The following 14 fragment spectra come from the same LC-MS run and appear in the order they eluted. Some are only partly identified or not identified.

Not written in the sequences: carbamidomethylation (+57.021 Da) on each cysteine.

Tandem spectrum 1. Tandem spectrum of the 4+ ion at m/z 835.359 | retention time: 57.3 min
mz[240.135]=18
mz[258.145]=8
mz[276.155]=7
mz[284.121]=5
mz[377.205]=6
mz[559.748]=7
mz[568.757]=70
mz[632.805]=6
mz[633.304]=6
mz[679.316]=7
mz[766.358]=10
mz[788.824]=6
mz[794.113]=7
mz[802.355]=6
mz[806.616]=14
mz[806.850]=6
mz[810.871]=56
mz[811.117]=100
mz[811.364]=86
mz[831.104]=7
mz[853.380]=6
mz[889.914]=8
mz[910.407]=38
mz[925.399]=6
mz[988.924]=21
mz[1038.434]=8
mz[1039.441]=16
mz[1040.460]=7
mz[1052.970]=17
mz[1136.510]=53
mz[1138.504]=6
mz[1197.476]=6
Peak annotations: 258.145 (y2-H2O); 276.155 (y2); 284.121 (PEG internal); 377.205 (y3); 559.748 (y12-H2O++); 568.757 (y12++); 632.805 (y13++); 633.304 (y13++ 13C); 679.316 (y7); 766.358 (y8); 788.824 (b14-H3PO4++); 810.871 (p-H3PO4++++); 811.117 (p-H3PO4++++ 13C); 811.364 (p-H3PO4++++ 13C2); 831.104 (p-NH3++++); 853.380 (y9); 889.914 (y18++); 910.407 (y10); 988.924 (b18-H3PO4++); 1039.441 (y11); 1052.970 (b19-H3PO4++); 1136.510 (y12); 1197.476 (b11-H3PO4)
Possible peptides:
#1 S(ph)GGDDDRQQQQHQNSIAEKPEGSSSGSATEK - 0.75
#2 SGGDDDRQQQQHQNS(ph)IAEKPEGSSSGSATEK - 0.15
Positional isomers that this scan does not fully resolve.

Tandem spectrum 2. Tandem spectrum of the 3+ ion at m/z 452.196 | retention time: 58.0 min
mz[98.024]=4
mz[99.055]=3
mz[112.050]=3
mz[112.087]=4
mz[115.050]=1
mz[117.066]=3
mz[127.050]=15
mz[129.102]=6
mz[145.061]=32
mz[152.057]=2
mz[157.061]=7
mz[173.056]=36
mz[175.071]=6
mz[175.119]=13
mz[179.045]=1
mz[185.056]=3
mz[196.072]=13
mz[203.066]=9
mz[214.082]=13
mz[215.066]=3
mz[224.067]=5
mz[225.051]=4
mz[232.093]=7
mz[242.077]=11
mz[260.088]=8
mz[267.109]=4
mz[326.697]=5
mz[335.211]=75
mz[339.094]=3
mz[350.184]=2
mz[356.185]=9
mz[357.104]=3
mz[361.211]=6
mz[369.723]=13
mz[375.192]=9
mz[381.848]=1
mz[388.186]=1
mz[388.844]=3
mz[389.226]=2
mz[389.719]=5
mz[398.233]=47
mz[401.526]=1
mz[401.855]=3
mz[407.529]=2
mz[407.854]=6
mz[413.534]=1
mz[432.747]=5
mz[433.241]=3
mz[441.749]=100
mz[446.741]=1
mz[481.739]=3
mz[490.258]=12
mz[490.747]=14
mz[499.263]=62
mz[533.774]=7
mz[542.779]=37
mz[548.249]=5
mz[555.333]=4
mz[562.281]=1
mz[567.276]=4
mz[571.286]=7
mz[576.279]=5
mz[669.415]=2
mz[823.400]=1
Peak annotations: 112.087 (imm R-NH3); 145.061 (a2); 173.056 (b2); 175.071 (SD-CO internal); 175.119 (y1); 185.056 (SD-H2O internal); 203.066 (SD internal); 232.093 (a3); 242.077 (b3-H2O); 260.088 (b3); 326.697 (y6-NH3++); 335.211 (y6++); 357.104 (b4-H2O); 369.723 (y7-H3PO4++); 398.233 (y8-H3PO4++); 441.749 (y9-H3PO4++); 499.263 (y10-H3PO4++); 542.779 (y11-H3PO4++); 548.249 (y10++); 555.333 (y5-NH3); 571.286 (y12-H3PO4++); 669.415 (y6)
Possible peptides:
#1 DGSDSGS(ph)PGAIRR - 0.99
Backbone bonds with an ion: 4 of 12 | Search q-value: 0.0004 | Order not shown by the fragments: D1-G2, D4-S7, P8-R12

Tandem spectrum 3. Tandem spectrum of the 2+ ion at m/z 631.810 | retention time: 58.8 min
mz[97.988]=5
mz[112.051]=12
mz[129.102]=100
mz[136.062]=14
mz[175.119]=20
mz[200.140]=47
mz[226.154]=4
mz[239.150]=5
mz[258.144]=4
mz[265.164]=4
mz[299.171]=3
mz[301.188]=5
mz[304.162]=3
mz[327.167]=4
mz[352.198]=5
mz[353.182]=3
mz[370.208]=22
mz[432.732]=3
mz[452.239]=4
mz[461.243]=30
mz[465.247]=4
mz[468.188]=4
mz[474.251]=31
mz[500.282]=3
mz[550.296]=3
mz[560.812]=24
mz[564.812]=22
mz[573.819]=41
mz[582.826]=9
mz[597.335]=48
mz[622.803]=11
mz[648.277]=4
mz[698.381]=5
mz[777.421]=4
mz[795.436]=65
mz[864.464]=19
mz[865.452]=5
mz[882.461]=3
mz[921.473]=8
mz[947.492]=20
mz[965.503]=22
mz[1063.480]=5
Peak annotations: 175.119 (y1); 200.140 (b2); 299.171 (y5++); 301.188 (b3); 304.162 (y2); 370.208 (b4-H3PO4); 432.732 (y8-H3PO4++); 468.188 (b4); 500.282 (y4); 582.826 (p-H3PO4++); 597.335 (y5); 622.803 (p-H2O++); 648.277 (b6-H2O); 698.381 (y6); 777.421 (y7-H2O); 795.436 (y7); 864.464 (y8-H3PO4); 965.503 (y9-H3PO4); 1063.480 (y9)
Possible peptides:
#1 AKTS(ph)PTPPVER - 0.99
Backbone bonds with an ion: 8 of 10 | Order not shown by the fragments: A1-K2, P8-V9

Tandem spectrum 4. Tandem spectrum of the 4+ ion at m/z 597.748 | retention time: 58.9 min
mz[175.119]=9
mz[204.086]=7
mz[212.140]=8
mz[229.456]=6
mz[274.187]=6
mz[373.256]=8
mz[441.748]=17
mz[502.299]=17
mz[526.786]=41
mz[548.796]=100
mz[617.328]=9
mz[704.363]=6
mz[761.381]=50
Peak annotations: 175.119 (y1); 274.187 (y2); 373.256 (y3); 502.299 (y4); 617.328 (y5); 704.363 (y6); 761.381 (y7)
Possible peptides:
#1 DRKNS(ph)DSNDNANSEGSDEVVR - 0.35
#2 DRKNSDS(ph)NDNANSEGSDEVVR - 0.30
#3 DRKNSDSNDNANS(ph)EGSDEVVR - 0.25
Positional isomers that this scan does not fully resolve.

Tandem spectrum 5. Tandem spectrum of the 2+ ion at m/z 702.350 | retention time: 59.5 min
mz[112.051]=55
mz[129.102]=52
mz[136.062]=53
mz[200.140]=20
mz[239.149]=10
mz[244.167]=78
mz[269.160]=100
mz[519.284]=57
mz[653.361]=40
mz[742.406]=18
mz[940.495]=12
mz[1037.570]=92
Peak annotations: 129.102 (y1-H2O); 200.140 (b2); 244.167 (y2); 269.160 (b3-H3PO4); 519.284 (y11++); 653.361 (p-H3PO4++); 742.406 (y8); 940.495 (y10); 1037.570 (y11)
Possible peptides:
#1 KAS(ph)PPTPAGTTAPK - 0.90
Backbone bonds with an ion: 5 of 13 | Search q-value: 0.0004 | Order not shown by the fragments: K1-A2, P5-T6, P7-A12, P13-K14

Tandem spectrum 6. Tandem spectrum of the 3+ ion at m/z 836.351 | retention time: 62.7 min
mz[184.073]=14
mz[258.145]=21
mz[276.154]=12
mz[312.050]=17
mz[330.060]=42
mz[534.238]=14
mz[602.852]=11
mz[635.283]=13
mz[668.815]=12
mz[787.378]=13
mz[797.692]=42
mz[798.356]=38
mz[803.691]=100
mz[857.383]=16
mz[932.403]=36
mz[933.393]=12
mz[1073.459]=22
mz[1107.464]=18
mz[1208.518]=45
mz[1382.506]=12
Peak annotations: 258.145 (y2-H2O); 276.154 (y2); 534.238 (y4); 635.283 (y5); 668.815 (y11++); 803.691 (p-H3PO4+++); 857.383 (b8-H3PO4); 1073.459 (b10-H3PO4); 1107.464 (y9); 1208.518 (y10)
Possible peptides:
#1 RSTS(ph)QNSNTDKTDDELTEEEK - 0.25
#2 RS(ph)TSQNSNTDKTDDELTEEEK - 0.25
#3 RSTSQNS(ph)NTDKTDDELTEEEK - 0.20
#4 RST(ph)SQNSNTDKTDDELTEEEK - 0.15
Positional isomers that this scan does not fully resolve.

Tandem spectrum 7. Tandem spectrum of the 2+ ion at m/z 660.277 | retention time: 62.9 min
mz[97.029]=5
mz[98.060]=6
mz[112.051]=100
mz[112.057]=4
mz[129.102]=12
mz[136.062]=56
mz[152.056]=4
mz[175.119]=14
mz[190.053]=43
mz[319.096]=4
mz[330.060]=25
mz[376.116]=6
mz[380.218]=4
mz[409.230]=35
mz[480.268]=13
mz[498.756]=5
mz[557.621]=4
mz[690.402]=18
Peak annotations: 175.119 (y1); 190.053 (b1); 319.096 (b2); 376.116 (b3); 380.218 (y7-H3PO4++); 409.230 (y3); 480.268 (y4); 690.402 (y6)
Possible peptides:
#1 (ac)-M(ox)EGSS(ph)PIAPHR - 0.95
Backbone bonds with an ion: 7 of 10 | Order not shown by the fragments: S4-S5, P6-I7, P9-H10

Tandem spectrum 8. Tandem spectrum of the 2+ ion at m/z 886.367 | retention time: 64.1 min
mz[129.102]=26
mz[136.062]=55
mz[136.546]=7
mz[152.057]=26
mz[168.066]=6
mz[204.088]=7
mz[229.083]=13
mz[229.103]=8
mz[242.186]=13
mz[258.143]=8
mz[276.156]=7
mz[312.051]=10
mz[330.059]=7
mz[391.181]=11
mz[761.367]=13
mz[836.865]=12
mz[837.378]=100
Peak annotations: 129.102 (y1-H2O); 242.186 (b2); 258.143 (y2-H2O); 276.156 (y2); 391.181 (y3); 761.367 (y7); 837.378 (p-H3PO4++)
Possible peptides:
#1 KLS(ph)EGDDDAPSSVDEK - 0.90
Backbone bonds with an ion: 4 of 15 | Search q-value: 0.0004 | Order not shown by the fragments: K1-L2, S3-A9, P10-V13, E15-K16

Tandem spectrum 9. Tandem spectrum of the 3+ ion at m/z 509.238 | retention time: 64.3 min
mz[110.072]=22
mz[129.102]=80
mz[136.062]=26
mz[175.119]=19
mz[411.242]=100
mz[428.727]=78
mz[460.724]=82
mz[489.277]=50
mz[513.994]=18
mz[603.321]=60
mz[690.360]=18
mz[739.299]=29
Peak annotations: 175.119 (y1); 489.277 (y4); 603.321 (y5); 690.360 (y6); 739.299 (b6)
Possible peptides:
#1 KLS(ph)TDNPSNSNLR - 0.55
#2 KLST(ph)DNPSNSNLR - 0.35
Positional isomers that this scan does not fully resolve.

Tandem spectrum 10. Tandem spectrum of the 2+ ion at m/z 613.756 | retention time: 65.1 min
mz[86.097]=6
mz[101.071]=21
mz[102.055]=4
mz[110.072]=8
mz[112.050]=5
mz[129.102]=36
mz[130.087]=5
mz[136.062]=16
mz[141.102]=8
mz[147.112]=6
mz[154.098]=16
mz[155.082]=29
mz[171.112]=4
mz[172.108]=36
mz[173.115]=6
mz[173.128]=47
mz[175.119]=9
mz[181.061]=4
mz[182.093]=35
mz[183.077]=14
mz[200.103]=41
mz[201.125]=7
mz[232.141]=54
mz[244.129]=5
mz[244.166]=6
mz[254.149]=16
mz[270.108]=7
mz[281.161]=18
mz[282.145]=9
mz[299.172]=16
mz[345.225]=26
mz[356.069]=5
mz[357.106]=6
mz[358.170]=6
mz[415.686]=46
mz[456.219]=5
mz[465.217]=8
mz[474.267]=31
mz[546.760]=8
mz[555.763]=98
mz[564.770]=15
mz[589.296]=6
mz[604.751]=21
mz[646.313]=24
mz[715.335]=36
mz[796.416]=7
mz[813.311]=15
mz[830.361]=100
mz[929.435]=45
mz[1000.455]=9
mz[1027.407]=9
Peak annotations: 86.097 (imm L/I); 101.071 (a1); 102.055 (imm E); 171.112 (AV internal); 172.108 (a2); 175.119 (y1); 182.093 (b2-H2O); 183.077 (b2-NH3); 200.103 (b2); 232.141 (y2); 281.161 (b3-H2O); 282.145 (b3-NH3); 299.172 (b3); 345.225 (y3); 358.170 (y7-H3PO4++); 415.686 (y8-H3PO4++); 465.217 (y9-H3PO4++); 474.267 (y4); 564.770 (p-H3PO4++); 589.296 (y5); 604.751 (p-H2O++); 646.313 (y6); 715.335 (y7-H3PO4); 813.311 (y7); 830.361 (y8-H3PO4); 929.435 (y9-H3PO4); 1027.407 (y9)
Possible peptides:
#1 QAVDS(ph)GDEIGR - 0.99
Backbone bonds with an ion: 9 of 10 | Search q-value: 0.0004 | Order not shown by the fragments: Q1-A2

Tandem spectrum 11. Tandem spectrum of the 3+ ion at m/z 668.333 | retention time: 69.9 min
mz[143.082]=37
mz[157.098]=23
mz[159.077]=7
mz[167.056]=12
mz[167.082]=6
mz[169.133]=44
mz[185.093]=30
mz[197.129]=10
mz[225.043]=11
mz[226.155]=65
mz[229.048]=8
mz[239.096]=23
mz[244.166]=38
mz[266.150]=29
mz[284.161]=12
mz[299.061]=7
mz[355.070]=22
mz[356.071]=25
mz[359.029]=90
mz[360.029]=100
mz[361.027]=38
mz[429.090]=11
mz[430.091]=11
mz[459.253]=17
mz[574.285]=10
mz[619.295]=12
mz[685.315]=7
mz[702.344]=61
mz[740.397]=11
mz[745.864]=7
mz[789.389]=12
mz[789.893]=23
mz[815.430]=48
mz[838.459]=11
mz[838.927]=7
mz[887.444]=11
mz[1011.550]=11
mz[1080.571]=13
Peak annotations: 143.082 (b2); 157.098 (y3-H2O++); 226.155 (y2-H2O); 244.166 (y2); 266.150 (SPV-H2O internal); 284.161 (SPV internal); 459.253 (y4); 574.285 (y5); 685.315 (y6-NH3); 702.344 (y6); 740.397 (y14-H3PO4++); 745.864 (y13++); 789.389 (y14++); 815.430 (y7); 838.459 (y16-H3PO4++); 887.444 (y16++); 1011.550 (y9); 1080.571 (y10-H3PO4)
Possible peptides:
#1 AASPVSSPKS(ph)PVIQDQSPK - 0.65
#2 AASPVSS(ph)PKSPVIQDQSPK - 0.25
Positional isomers that this scan does not fully resolve.

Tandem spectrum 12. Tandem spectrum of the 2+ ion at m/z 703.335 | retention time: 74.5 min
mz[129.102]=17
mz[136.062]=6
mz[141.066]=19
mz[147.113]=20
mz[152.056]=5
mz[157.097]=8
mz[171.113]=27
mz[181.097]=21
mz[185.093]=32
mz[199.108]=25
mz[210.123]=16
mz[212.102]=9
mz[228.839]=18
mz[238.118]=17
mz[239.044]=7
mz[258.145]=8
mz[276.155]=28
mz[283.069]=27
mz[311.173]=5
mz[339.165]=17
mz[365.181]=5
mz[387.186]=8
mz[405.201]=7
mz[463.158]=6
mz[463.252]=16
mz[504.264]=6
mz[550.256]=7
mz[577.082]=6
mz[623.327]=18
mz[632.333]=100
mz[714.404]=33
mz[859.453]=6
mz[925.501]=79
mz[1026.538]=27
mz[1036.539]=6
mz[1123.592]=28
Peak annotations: 129.102 (y1-H2O); 147.113 (y1); 171.113 (PT-CO internal); 181.097 (PT-H2O internal); 185.093 (b2-H3PO4); 199.108 (PT internal); 212.102 (PN internal); 258.145 (y2-H2O); 276.155 (y2); 283.069 (b2); 387.186 (y3-H2O); 405.201 (y3); 463.158 (b4-H2O); 463.252 (y8++); 504.264 (y4); 714.404 (y6); 925.501 (y8); 1026.538 (y9); 1123.592 (y10)
Possible peptides:
#1 TT(ph)PTPNPIVEEK - 0.85
#2 T(ph)TPTPNPIVEEK - 0.15
Positional isomers that this scan does not fully resolve.
Backbone bonds with an ion: 8 of 11 | Order not shown by the fragments: T1-T2, P5-N6, P7-I8

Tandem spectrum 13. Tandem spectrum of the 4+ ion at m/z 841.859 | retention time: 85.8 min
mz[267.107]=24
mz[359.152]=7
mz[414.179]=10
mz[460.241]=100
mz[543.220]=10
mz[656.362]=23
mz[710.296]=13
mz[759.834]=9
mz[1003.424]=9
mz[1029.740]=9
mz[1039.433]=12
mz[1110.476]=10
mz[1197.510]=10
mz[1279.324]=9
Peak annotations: 267.107 (b2); 414.179 (b3); 460.241 (y4); 543.220 (b4); 656.362 (y6); 710.296 (b12++); 759.834 (b13++); 1039.433 (y9); 1110.476 (y10); 1197.510 (y11)
Possible peptides:
#1 EHFEPEDDHSPVVQTQEYSASES(ph)PVPSEK - 0.75
#2 EHFEPEDDHSPVVQTQEYSAS(ph)ESPVPSEK - 0.15
Positional isomers that this scan does not fully resolve.

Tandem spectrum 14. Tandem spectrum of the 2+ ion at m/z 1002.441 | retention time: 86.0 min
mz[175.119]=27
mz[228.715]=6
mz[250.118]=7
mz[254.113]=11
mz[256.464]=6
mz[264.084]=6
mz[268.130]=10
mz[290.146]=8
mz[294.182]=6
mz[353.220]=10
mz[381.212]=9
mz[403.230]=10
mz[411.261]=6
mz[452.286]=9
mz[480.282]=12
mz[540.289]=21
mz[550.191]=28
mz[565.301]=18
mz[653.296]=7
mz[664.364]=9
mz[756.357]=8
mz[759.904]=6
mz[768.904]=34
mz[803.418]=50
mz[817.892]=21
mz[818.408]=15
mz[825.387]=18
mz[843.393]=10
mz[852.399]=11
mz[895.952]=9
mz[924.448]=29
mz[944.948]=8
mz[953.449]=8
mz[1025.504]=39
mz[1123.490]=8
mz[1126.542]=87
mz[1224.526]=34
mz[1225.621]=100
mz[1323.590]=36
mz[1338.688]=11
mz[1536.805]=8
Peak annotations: 175.119 (y1); 290.146 (y2); 403.230 (y3); 411.261 (PTIV internal); 540.289 (y4); 550.191 (b5-H2O); 653.296 (y11-H2O++); 756.357 (y6); 768.904 (y14-H3PO4++); 817.892 (y14++); 825.387 (y7-H3PO4); 852.399 (y15-H3PO4++); 924.448 (y8-H3PO4); 953.449 (p-H3PO4++); 1025.504 (y9-H3PO4); 1126.542 (y10-H3PO4); 1224.526 (y10); 1225.621 (y11-H3PO4); 1323.590 (y11); 1536.805 (y14-H3PO4)
Possible peptides:
#1 TTS(ph)PTIVTTVS(ph)SEHLDR - 0.80
#2 TTS(ph)PTIVTTVSS(ph)EHLDR - 0.10
Positional isomers that this scan does not fully resolve.

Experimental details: Sample: Caenorhabditis elegans. Protease: trypsin. For these measurements the instrument was Q Exactive HF and fragmentation was done by HCD.